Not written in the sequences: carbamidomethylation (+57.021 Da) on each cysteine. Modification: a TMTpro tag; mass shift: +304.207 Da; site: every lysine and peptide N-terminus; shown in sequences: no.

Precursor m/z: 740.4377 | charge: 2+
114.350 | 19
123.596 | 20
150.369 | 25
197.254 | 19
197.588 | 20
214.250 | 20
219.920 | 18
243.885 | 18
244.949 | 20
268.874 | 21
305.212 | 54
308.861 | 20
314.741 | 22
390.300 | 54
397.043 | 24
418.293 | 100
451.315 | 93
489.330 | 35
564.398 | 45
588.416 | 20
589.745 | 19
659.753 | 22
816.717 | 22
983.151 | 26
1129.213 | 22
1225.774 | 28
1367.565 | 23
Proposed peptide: IAS(+79.97)FIIK 0.95
Molecular formula: C55[13C]14H117N10[15N]4O18P
Error: -10.2 ppm
Intensity explained: 39%
Cleavages seen: 4 of 6
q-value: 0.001
Organism: Homo sapiens
Observed mass: 1478.861 Da
Residues the ladder does not order: S3-I5
What each peak is:
390.300: a1
418.293: b1
451.315: y1
489.330: b2
564.398: y2

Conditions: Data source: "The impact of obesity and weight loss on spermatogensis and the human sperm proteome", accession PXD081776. The sample was taken from Homo sapiens. Enzymatic digestion was performed using trypsin. Peptides were fragmented with HCD and the spectra were recorded on Q Exactive.